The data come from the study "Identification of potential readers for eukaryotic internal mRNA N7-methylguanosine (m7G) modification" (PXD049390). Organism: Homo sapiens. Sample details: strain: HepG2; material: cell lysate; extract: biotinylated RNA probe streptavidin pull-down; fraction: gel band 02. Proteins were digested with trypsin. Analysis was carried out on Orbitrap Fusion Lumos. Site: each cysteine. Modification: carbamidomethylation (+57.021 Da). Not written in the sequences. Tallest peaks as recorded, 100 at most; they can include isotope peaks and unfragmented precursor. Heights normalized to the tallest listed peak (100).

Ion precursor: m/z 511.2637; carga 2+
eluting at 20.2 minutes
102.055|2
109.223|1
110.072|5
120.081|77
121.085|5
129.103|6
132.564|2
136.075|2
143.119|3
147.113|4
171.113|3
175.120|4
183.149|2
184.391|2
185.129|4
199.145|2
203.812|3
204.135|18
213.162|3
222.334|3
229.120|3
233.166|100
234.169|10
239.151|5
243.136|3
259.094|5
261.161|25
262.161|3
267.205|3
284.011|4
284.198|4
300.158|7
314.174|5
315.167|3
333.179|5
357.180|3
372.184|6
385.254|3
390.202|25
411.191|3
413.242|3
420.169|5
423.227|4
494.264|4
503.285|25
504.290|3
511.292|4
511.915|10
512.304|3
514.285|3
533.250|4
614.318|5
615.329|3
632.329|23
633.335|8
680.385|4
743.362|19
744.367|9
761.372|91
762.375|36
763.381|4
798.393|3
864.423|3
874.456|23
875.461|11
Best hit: FLEELGEGK
Certainty: 99%
Elemental formula: C46H72N10O16; Theoretical neutral mass: 1020.5128 Da; Precursor error: +0.1 ppm; Bonds covered: 8 of 8; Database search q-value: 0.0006; From protein: Double-stranded RNA-specific adenosine deaminase (ADAR, P55265); Organism: Homo sapiens
Explained peaks: y1 at 147.113; y2 at 204.135; y3 at 333.179; y5 at 503.285; y7 at 761.372; y8 at 874.456; b2 at 261.161; b3 at 390.202; b5 at 632.329; y1-18 at 129.103; y3-18 at 315.167; y7-18 at 743.362; b5-18 at 614.318; a2 at 233.166; int LG-28 at 143.119; int LG at 171.113; int LE at 243.136; int EE at 259.094; int ELG at 300.158; int LGEG at 357.180; immonium E at 102.055; immonium F at 120.081; immonium F M+1 at 121.085; a2 M+1 at 234.169; b2 M+1 at 262.161; y5 M+1 at 504.290; b5 M+1 at 633.335; y7-18 M+1 at 744.367; y7 M+1 at 762.375; y7 M+2 at 763.381; y8 M+1 at 875.461